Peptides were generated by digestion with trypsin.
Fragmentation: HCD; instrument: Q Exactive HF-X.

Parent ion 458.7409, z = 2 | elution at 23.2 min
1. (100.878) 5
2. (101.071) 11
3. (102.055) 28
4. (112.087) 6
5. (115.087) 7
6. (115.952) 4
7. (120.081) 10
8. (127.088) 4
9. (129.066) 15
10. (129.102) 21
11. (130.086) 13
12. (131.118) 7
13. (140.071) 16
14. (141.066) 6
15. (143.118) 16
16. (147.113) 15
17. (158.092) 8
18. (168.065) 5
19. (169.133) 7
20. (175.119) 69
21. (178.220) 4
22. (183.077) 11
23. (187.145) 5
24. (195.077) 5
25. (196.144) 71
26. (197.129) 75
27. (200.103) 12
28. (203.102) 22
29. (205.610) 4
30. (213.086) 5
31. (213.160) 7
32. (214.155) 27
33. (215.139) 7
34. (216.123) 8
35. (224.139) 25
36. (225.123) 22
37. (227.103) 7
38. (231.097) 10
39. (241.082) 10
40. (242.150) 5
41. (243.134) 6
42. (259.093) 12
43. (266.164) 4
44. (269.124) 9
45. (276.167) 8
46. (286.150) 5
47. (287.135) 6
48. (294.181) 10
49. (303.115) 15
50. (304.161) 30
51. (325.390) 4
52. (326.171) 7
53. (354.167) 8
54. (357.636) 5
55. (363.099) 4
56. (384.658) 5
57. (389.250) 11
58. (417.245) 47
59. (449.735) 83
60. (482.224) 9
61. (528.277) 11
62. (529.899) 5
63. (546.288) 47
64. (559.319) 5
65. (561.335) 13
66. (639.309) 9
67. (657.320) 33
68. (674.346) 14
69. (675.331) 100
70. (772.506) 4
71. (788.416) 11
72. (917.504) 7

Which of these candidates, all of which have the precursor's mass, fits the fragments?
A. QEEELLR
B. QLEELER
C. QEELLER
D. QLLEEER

It's B: QLEELER. Matched b and y ions by option: 2 for A, 7 for B, 4 for C and 5 for D.

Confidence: 0.99
Peaks accounted for: 101.071 is a1; 102.055 is E immonium; 112.087 is R-NH3 immonium; 158.092 is y1-NH3; 175.119 is y1; 214.155 is a2; 215.139 is internal LE-CO; 224.139 is b2-H2O; 225.123 is b2-NH3; 231.097 is internal EE-CO; 241.082 is internal EE-H2O; 242.150 is b2; 243.134 is internal LE; 259.093 is internal EE; 286.150 is y2-H2O; 287.135 is y2-NH3; 304.161 is y2; 354.167 is b3-NH3; 417.245 is y3; 449.735 is p-H2O²⁺; 482.224 is b4-H2O; 528.277 is y4-H2O; 546.288 is y4; 657.320 is y5-H2O; 675.331 is y5; 788.416 is y6